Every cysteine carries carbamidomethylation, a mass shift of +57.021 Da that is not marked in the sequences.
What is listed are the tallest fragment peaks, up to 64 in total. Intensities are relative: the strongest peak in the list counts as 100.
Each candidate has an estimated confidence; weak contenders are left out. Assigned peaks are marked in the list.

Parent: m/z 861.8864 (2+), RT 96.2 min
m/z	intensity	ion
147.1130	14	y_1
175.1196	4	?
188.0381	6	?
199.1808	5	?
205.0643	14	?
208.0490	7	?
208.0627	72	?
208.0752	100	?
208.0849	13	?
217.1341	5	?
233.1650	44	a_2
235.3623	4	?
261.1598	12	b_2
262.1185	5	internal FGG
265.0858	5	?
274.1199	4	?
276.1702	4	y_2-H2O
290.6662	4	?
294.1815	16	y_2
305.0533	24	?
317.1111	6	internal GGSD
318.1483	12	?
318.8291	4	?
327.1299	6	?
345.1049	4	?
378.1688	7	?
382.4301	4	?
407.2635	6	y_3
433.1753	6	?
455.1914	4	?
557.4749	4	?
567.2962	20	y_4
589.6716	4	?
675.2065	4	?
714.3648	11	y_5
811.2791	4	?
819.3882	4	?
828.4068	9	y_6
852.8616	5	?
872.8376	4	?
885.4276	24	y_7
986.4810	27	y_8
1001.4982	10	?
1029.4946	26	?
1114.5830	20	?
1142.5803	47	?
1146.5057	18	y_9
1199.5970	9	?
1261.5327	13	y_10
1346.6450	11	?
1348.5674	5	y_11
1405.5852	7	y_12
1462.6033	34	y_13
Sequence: LFGGSDCTGNFCLFK, 0.99
Mods: only the fixed ones
Formula: C76H111N19O23S2
Mass error: +2.4 ppm
Protein: Serotransferrin (Tf, Q921I1)
Neutral mass: 1721.758 Da
Specificity: one end was not made by the enzyme

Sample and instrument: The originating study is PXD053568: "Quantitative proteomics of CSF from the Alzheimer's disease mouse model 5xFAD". The biological material was derived from Mus musculus. Experimental condition: material: cerebrospinal fluid. enzyme=trypsin. Data were collected with HCD fragmentation on Q Exactive HF.